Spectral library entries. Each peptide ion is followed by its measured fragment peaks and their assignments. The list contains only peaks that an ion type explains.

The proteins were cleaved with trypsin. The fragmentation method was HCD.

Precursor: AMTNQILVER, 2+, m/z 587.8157
#1 84.045, 18 [Imm-E-H2O]
#2 86.097, 100 [Imm-L/I]
#3 87.056, 7 [Imm-N]
#4 101.071, 18 [Imm-Q]
#5 102.055, 9 [Imm-E]
#6 104.053, 9 [Imm-M]
#7 175.090, 46 [a2]
#8 175.119, 30 [y1]
#9 199.180, 14 [int. IL-CO]
#10 203.085, 23 [b2]
#11 216.097, 10 [int. TN]
#12 227.175, 8 [int. IL]
#13 243.109, 7 [int. NQ]
#14 304.162, 13 [y2]
#15 344.155, 7 [int. TNQ]
#16 403.229, 18 [y3]
#17 516.312, 34 [y4]
#18 629.397, 26 [y5]
#19 757.456, 15 [y6]
#20 871.499, 18 [y7]
#21 972.544, 27 [y8]
Reliability: 0.99

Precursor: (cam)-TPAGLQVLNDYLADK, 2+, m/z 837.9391
#1 129.102, 100 [y1-H2O]
#2 131.081, 41 [a1]
#3 136.076, 80 [Imm-Y]
#4 147.112, 45 [y1]
#5 226.118, 47 [int. PAG]
#6 242.149, 40 [int. AGL]
#7 256.129, 65 [b2]
#8 299.171, 69 [a3]
#9 333.178, 54 [y3]
#10 384.189, 48 [b4]
#11 609.325, 73 [y5]
#12 758.901, 52 [y14^2]
#13 951.480, 74 [y8]
#14 1050.554, 60 [y9]
#15 1178.611, 41 [y10]
#16 1348.707, 48 [y12]
Reliability: 0.85

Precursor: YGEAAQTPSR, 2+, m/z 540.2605
#1 84.045, 8 [Imm-E-H2O]
#2 101.071, 22 [Imm-Q]
#3 102.055, 15 [Imm-E]
#4 136.076, 100 [Imm-Y]
#5 175.119, 10 [y1]
#6 187.072, 11 [int. GE]
#7 193.097, 13 [a2]
#8 201.087, 8 [int. EA]
#9 221.092, 35 [b2]
#10 240.097, 4 [int. GEA-H2O]
#11 258.108, 14 [int. GEA]
#12 322.139, 4 [a3]
#13 342.177, 5 [y3-NH3]
#14 350.134, 14 [b3]
#15 359.204, 16 [y3]
#16 421.173, 5 [b4]
#17 460.251, 19 [y4]
#18 588.310, 22 [y5]
#19 659.347, 32 [y6]
#20 730.384, 29 [y7]
#21 859.426, 10 [y8]
#22 916.448, 25 [y9]
Reliability: 0.99

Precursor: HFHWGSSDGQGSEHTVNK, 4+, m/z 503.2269
#1 147.112, 57 [y1]
#2 159.091, 91 [Imm-W]
#3 186.123, 23 [int. VN-CO]
#4 214.116, 11 [int. VN]
#5 244.127, 10 [y2-NH3]
#6 261.155, 34 [y2]
#7 285.134, 40 [b2]
#8 333.150, 32 [b5^2]
#9 360.219, 10 [y3]
#10 404.182, 100 [b3-H2O]
#11 422.193, 37 [b3]
#12 461.268, 13 [y4]
#13 477.693, 21 [b8^2]
#14 506.207, 16 [b9^2]
#15 528.753, 13 [y10^2]
#16 598.335, 16 [y5]
#17 871.429, 22 [y8]
Reliability: 0.99